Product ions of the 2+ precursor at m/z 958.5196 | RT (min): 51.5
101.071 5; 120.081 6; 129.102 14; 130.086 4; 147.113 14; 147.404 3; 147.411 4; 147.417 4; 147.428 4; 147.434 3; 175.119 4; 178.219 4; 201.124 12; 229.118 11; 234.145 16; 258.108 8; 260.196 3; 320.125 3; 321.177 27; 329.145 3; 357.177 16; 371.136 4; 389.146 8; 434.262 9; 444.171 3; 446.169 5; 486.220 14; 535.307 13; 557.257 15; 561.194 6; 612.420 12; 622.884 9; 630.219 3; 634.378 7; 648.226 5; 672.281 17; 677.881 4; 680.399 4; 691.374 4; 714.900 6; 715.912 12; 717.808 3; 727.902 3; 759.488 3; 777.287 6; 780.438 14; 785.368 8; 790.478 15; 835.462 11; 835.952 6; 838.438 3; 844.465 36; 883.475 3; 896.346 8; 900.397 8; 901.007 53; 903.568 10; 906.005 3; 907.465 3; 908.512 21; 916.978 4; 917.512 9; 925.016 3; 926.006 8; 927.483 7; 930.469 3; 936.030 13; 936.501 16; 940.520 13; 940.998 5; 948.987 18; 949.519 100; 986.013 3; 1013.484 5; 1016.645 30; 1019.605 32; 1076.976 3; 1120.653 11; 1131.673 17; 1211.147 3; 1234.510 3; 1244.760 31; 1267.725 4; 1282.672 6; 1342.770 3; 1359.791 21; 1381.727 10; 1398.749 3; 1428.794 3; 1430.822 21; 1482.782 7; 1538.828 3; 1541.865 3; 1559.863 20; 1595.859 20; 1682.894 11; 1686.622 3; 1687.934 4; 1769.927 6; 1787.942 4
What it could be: {"DLQEADLDLLRVTLSSK": "99%"}
Mods: none
Chemical formula: C82H142N22O30
Error: -0.8 ppm
Precursor neutral mass: 1915.025 Da
Order not fixed by the main ion series: none
Marked peaks:
101.071  immonium Q
129.102  y1-H2O
130.086  y1-NH3
147.113  y1
201.124  a2
229.118  b2
234.145  y2
258.108  QE internal
321.177  y3
329.145  QEA internal
357.177  b3
434.262  y4
444.171  QEAD internal
486.220  b4
535.307  y5
557.257  b5
622.884  y11 2+
634.378  y6
672.281  b6
680.399  y12 2+
691.374  b12 2+
715.912  y13 2+
780.438  y14 2+
785.368  b7
790.478  y7
835.462  y15-H2O 2+
835.952  y15-NH3 2+
844.465  y15 2+
900.397  b8
901.007  y16 2+
903.568  y8
949.519  precursor-H2O 2+
1013.484  b9
1016.645  y9
1131.673  y10
1244.760  y11
1282.672  b11
1342.770  y12-NH3
1359.791  y12
1381.727  b12
1430.822  y13
1482.782  b13
1541.865  y14-H2O
1559.863  y14
1595.859  b14
1682.894  b15
1687.934  y15
1769.927  b16

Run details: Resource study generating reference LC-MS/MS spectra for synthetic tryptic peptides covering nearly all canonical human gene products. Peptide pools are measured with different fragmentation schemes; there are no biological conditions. Sample details: run type: standard. Frag. method: HCD. Source: synthetic peptides.